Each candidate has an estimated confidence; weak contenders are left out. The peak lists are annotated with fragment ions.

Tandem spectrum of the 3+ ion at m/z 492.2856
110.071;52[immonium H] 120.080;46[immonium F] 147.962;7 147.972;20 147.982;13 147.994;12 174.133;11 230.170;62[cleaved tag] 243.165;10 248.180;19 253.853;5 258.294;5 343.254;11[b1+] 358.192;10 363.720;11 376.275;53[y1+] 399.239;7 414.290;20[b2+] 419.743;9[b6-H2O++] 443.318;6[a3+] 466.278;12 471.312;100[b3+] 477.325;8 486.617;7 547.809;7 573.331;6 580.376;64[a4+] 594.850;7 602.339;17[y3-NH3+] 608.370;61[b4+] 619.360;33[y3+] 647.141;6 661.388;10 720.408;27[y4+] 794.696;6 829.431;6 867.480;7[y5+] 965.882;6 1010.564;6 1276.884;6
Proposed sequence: [TMT6plex]-LAGHFTQDK[TMT6plex]
P(correct): 0.99
Modifications: a TMT 6/10/11-plex tag on the N-terminus and a TMT 6/10/11-plex tag on K9 | Error: +0.3 ppm | Matched intensity: 72% | Bond coverage: 7 of 8 | Source protein: Peroxisomal targeting signal 1 receptor (PEX5, A0A8C0P610) | Protein positions: 39-47 | Neutral mass: 1473.835 Da

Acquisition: Species: Canis lupus familiaris. Sample details: strain: MDCK-II. The peptides come from proteins digested with trypsin. The instrument was Orbitrap Fusion Lumos.